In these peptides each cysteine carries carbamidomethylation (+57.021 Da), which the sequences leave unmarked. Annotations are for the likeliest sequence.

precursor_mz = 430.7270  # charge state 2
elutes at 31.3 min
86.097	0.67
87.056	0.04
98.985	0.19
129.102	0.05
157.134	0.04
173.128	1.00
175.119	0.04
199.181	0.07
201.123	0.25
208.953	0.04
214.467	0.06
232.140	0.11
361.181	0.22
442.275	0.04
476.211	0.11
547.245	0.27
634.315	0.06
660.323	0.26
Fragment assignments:
  175.119 y1
  232.140 y2
  361.181 y3
  476.211 y4
  547.245 y5
  660.323 y6
  201.123 b2
  173.128 a2
  86.097 Imm-L/I
Rank 1: SILADEGR - 0.99
Modifications: none | Molecular formula: C35H61N11O14 | Monoisotopic mass: 859.4399 Da | Precursor mass error: -0.6 ppm | Neutral mass: 859.439 Da

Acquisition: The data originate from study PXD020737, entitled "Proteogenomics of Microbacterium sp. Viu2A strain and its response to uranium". Taxonomy: Microbacterium sp. Conditions of this sample: strain: Viu2A. The proteins had been digested by trypsin. What were the spectra measured on? Q Exactive HF.